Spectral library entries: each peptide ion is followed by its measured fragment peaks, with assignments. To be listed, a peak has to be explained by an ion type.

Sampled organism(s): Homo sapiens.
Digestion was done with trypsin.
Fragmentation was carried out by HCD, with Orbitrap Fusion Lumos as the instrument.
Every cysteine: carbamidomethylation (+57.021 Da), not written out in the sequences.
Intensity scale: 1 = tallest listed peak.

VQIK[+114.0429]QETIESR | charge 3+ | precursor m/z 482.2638
[862.426, 1.00] y7;[391.192, 0.95] y3
[175.119, 0.81] y1;[504.274, 0.72] y4
[734.364, 0.70] y6;[228.134, 0.70] b2
[605.328, 0.50] y5;[262.151, 0.46] y2
[211.107, 0.35] b2-NH3
Assignment confidence: 0.99